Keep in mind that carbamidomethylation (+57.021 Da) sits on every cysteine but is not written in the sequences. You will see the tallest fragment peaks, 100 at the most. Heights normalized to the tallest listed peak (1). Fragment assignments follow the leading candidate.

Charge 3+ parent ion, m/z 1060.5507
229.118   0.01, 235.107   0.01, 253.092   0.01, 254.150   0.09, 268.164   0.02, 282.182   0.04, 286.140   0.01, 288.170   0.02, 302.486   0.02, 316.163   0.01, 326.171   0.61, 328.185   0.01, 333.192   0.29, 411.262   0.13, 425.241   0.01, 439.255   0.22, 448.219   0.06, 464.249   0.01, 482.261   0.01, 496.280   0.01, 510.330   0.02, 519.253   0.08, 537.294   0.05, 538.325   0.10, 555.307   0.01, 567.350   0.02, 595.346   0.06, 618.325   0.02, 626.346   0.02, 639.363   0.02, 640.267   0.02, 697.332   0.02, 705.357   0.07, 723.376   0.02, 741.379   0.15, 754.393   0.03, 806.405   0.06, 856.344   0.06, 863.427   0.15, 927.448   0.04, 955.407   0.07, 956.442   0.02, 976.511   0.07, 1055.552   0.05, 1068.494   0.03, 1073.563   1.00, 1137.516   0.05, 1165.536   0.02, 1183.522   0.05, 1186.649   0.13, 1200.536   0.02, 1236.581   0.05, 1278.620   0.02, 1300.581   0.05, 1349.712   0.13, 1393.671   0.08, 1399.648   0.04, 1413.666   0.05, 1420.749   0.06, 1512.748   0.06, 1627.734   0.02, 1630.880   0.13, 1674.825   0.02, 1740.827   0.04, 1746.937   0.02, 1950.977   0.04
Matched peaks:
  229.118 int. ID
  235.107 int. AY
  253.092 int. HD
  254.150 b3
  268.164 int. PLG
  282.182 int. PLA
  286.140 int. VAD
  316.163 y2-NH3
  326.171 int. PID
  328.185 int. DIV
  333.192 y2
  425.241 int. VPID
  439.255 int. PIDI
  448.219 y3
  464.249 b5-H2O
  482.261 b5
  519.253 y4
  538.325 int. PIDIV
  567.350 a6
  595.346 b6
  618.325 y5
  705.357 y6
  806.405 y7
  863.427 y8
  976.511 y9
  1055.552 y10-H2O
  1073.563 y10
  1186.649 y11
  1349.712 y12
  1420.749 y13
  1630.880 y15
Sequences that fit:
1. GVPIDIVTDQTSAHDPLAYLPLGTSVADWK (99%)
PTMs: none | Theoretical neutral mass: 3178.6186 Da | Precursor mass error: +3.7 ppm | Share of listed intensity explained: 72% | Cleavages seen: 16 of 29 | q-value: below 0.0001 | Precursor neutral mass: 3178.630 Da

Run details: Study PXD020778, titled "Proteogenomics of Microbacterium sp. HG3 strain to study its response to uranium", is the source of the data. Source species: Microbacterium sp. The proteins had been digested by trypsin. Acquired on Q Exactive HF.